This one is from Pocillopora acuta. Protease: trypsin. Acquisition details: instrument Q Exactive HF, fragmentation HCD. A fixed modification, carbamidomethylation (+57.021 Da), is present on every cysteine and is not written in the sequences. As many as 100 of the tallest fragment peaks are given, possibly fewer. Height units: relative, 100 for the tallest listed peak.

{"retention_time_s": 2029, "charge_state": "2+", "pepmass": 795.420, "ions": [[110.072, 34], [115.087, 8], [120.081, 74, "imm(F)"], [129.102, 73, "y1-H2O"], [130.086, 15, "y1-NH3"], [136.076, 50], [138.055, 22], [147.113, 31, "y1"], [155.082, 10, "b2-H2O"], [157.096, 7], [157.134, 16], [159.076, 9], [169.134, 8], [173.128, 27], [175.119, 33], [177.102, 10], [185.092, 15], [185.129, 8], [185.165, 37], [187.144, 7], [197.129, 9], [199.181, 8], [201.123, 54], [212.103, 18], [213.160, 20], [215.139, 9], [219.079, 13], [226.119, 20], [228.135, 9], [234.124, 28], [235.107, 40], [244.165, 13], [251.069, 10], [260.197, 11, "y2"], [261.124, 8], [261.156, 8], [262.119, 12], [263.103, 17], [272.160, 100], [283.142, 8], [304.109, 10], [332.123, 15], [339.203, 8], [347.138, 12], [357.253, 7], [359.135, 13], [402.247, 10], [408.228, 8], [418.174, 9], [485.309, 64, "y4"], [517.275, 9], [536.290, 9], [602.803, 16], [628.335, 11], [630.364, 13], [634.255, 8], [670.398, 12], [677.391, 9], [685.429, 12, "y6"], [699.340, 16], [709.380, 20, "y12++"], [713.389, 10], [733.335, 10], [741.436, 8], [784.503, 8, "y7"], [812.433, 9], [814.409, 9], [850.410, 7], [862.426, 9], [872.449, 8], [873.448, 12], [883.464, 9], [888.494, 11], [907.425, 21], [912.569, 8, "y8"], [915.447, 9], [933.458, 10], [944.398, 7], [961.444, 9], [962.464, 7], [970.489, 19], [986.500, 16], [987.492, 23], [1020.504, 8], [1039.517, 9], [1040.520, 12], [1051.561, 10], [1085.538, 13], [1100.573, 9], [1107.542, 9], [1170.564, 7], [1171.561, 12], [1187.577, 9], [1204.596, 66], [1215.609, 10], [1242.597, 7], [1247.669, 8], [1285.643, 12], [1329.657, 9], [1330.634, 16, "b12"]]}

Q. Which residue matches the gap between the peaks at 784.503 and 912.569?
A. They sit 128.066 apart, and that matches glutamine (Q) (residue mass 128.059).

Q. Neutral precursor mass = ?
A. Mass (neutral) 1588.825 Da, computed as (m/z − 1.00728) × 2.

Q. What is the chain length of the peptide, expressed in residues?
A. 14 residues in total.

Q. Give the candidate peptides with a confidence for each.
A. TAPNM[Oxidation]FQVTVPQLK
Est. probability: 99%
Further peaks fit a co-eluting peptide: AM[Oxidation]QAMGDFAIQFNK, charge 2, m/z 794.37; its peaks: b2 219.079, y2 261.156, b3 347.138, y3 408.228, b4 418.174, y9 1039.517, y10 1170.564